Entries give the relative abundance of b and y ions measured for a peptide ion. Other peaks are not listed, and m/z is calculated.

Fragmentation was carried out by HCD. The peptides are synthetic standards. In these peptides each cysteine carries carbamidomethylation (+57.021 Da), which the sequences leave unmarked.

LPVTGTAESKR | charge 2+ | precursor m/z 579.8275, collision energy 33
175.119(8.0%) <y1>
211.144(31.0%) <b2>
310.213(9.0%) <b3>
374.701(1.0%) <y7(2+)>
390.246(5.0%) <y3>
411.260(6.0%) <b4>
425.225(11.0%) <y8(2+)>
474.759(7.0%) <y9(2+)>
519.289(4.0%) <y4>
523.285(100.0%) <y10(2+)>
590.326(8.0%) <y5>
691.373(9.0%) <y6>
748.395(38.0%) <y7>
849.442(92.0%) <y8>
948.511(42.0%) <y9>
1045.564(9.0%) <y10>

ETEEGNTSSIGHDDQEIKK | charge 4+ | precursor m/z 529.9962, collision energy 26
147.113(8.0%) <y1>
231.098(10.0%) <b2>
275.208(5.0%) <y2>
323.200(3.0%) <y5(2+)>
357.181(2.0%) <y9(3+)>
360.140(1.0%) <b3>
380.714(2.0%) <y6(2+)>
388.292(3.0%) <y3>
394.875(2.0%) <y10(3+)>
423.886(5.0%) <y11(3+)>
452.897(12.0%) <y12(3+)>
486.579(10.0%) <y13(3+)>
489.183(2.0%) <b4>
506.757(6.0%) <y8(2+)>
517.334(2.0%) <y4>
524.594(4.0%) <y14(3+)>
535.267(35.0%) <y9(2+)>
543.601(15.0%) <y15(3+)>
546.204(2.0%) <b5>
586.615(4.0%) <y16(3+)>
591.809(22.0%) <y10(2+)>
629.629(4.0%) <y17(3+)>
635.325(100.0%) <y11(2+)>
645.393(3.0%) <y5>
660.247(5.0%) <b6>
678.841(78.0%) <y12(2+)>
729.365(34.0%) <y13(2+)>
760.420(2.0%) <y6>
761.295(2.0%) <b7>
786.387(4.0%) <y14(2+)>
814.897(7.0%) <y15(2+)>
875.447(3.0%) <y7>
879.419(2.0%) <y16(2+)>
1012.506(1.0%) <y8>
1069.527(2.0%) <y9>

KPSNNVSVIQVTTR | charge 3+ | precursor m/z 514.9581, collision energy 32
175.119(8.0%) <y1>
226.155(2.0%) <b2>
238.645(2.0%) <y4(2+)>
271.140(5.0%) <b5(2+)>
276.167(6.0%) <y2>
302.674(2.0%) <y5(2+)>
320.674(5.0%) <b6(2+)>
359.216(7.0%) <y6(2+)>
364.190(9.0%) <b7(2+)>
377.214(34.0%) <y3>
413.725(1.0%) <b8(2+)>
427.230(4.0%) <b4>
470.267(1.0%) <b9(2+)>
476.283(69.0%) <y4>
541.273(31.0%) <b5>
604.341(100.0%) <y5>
640.341(14.0%) <b6>
717.425(48.0%) <y6>
727.373(27.0%) <b7>
816.494(14.0%) <y7>
826.442(65.0%) <b8>
903.526(22.0%) <y8>
939.526(10.0%) <b9>
1067.584(3.0%) <b10>

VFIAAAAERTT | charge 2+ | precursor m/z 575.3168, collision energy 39
120.066(11.0%) <y1>
221.113(4.0%) <y2>
247.144(100.0%) <b2>
360.188(4.0%) <y7(2+)>
360.228(10.0%) <b3>
377.214(13.0%) <y3>
431.265(2.0%) <b4>
506.257(11.0%) <y4>
577.294(25.0%) <y5>
648.331(43.0%) <y6>
719.368(58.0%) <y7>
790.405(92.0%) <y8>
903.489(45.0%) <y9>
1050.558(6.0%) <y10>